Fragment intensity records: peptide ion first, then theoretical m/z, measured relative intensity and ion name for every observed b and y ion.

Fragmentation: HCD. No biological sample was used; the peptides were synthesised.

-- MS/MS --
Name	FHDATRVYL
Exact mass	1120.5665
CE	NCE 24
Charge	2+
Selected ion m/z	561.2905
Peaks
{132.102, 0.02} = y1
{285.135, 0.63} = b2
{295.165, 0.05} = y2
{364.677, 0.02} = b6++
{400.162, 0.10} = b3
{414.212, 0.06} = b7++
{471.199, 0.03} = b4
{487.756, 0.60} = y8++
{495.743, 0.31} = b8++
{550.335, 0.02} = y4
{651.382, 0.06} = y5
{722.420, 0.19} = y6
{728.347, 0.02} = b6
{827.416, 0.08} = b7
{837.446, 1.00} = y7
{990.479, 0.02} = b8

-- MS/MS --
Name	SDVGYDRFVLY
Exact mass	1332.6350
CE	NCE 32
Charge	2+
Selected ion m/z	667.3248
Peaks
{182.081, 0.51} = y1
{203.066, 0.27} = b2
{295.165, 0.40} = y2
{302.135, 0.09} = b3
{359.156, 0.06} = b4
{470.712, 0.03} = b8++
{697.403, 0.07} = y5
{793.348, 0.12} = b7
{812.430, 0.24} = y6
{940.416, 0.37} = b8
{975.493, 0.21} = y7
{1032.515, 1.00} = y8
{1039.484, 0.74} = b9
{1131.583, 0.12} = y9
{1152.568, 0.24} = b10

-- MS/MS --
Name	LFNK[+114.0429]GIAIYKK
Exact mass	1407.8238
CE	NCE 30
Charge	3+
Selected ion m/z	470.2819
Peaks
{147.113, 0.45} = y1
{261.160, 0.45} = b2
{275.208, 0.26} = y2
{276.181, 0.07} = y4++
{311.700, 0.14} = y5++
{438.271, 0.65} = y3
{517.821, 0.25} = y8++
{551.355, 0.44} = y4
{574.843, 0.46} = y9++
{617.341, 0.12} = b4
{622.392, 1.00} = y5
{648.377, 0.60} = y10++
{674.362, 0.33} = b5
{735.476, 0.08} = y6
{787.446, 0.10} = b6
{792.498, 0.47} = y7
{858.483, 0.12} = b7

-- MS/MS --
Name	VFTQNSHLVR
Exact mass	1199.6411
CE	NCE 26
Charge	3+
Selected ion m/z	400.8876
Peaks
{175.119, 0.16} = y1
{247.144, 0.15} = b2
{262.669, 0.02} = y4++
{274.187, 0.12} = y2
{306.185, 0.02} = y5++
{363.206, 0.08} = y6++
{387.271, 0.16} = y3
{427.236, 0.12} = y7++
{477.759, 1.00} = y8++
{524.330, 0.15} = y4
{551.294, 0.45} = y9++
{611.362, 0.22} = y5
{725.405, 0.63} = y6
{853.464, 0.17} = y7
{954.512, 0.03} = y8